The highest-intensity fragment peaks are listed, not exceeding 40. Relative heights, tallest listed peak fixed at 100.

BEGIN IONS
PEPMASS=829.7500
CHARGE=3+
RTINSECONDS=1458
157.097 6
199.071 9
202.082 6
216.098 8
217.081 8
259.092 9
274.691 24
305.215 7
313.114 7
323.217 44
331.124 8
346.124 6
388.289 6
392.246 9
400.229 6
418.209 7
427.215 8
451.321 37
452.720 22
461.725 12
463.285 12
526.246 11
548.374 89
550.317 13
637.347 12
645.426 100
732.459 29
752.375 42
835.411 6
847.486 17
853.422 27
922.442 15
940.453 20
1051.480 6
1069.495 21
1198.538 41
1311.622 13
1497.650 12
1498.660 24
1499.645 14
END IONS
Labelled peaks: internal DT-18 = 199.071, internal NS = 202.082, internal SQ = 216.098, internal DT = 217.081, internal EE = 259.092, y2(2+) = 274.691, whole tag = 305.215, internal SQD-18 = 313.114, y3(2+) = 323.217, internal SQD = 331.124, internal SEE = 346.124, b1 = 392.246, y1 = 451.321, b2 = 463.285, y2 = 548.374, b3 = 550.317, b4 = 637.347, y3 = 645.426, y4 = 732.459, b5 = 752.375, b6-18 = 835.411, y5 = 847.486, b6 = 853.422, b7-18 = 922.442, b7 = 940.453, b8-18 = 1051.480, b8 = 1069.495, b9 = 1198.538, b10 = 1311.622
Sequence: [TMTpro]-SASSDTSEELNSQDSPPK[TMTpro]
Certainty: 99%
Formula: C90[13C]14H169N23[15N]4O42 | Precursor error: +0.5 ppm | Explained intensity: 83% | Bonds covered: 15 of 17 | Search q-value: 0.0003 | Source protein: Na(+)/H(+) exchange regulatory cofactor NHE-RF1 (NHERF1, O14745) | Neutral mass: 2486.228 Da | Residues whose order the peaks leave open: N11-Q13

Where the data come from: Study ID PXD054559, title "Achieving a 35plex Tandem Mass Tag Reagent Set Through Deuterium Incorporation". This one is from Homo sapiens. The sample: material: cells. The digesting enzyme was trypsin. Peptides were fragmented with HCD.